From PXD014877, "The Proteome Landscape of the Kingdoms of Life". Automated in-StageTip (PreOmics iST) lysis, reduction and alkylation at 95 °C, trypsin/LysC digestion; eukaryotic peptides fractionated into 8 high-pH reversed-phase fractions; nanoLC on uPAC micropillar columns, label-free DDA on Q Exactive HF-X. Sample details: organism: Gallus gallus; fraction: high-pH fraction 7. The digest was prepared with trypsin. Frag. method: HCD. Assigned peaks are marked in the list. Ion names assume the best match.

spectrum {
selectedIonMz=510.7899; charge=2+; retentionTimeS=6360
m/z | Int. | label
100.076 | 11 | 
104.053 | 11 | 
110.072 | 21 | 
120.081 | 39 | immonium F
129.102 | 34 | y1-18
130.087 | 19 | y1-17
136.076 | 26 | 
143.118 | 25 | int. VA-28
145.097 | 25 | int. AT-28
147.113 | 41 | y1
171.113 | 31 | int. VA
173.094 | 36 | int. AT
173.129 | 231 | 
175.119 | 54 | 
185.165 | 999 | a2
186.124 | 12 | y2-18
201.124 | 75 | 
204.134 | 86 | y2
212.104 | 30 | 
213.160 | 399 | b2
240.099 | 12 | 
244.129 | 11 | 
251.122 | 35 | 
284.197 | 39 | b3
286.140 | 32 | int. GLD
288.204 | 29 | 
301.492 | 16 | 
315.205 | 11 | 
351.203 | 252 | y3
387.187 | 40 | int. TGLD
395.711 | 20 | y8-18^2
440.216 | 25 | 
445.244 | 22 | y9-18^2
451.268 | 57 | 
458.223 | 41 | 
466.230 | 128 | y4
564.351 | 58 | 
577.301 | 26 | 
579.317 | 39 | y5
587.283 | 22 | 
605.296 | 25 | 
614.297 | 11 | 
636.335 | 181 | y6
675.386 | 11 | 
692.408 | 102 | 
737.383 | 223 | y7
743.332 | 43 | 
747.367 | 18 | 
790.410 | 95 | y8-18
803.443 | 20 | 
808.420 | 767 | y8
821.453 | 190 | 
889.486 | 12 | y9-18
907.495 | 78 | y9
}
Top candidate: LVATGLDFGK
Probability: 0.99
Modifications: none | Formula: C47H77N11O14 | Mass error: +0.1 ppm | Share of listed intensity explained: 75% | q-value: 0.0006 | Protein: NOP2 nucleolar protein (NOP2, A0A8V0ZNS4)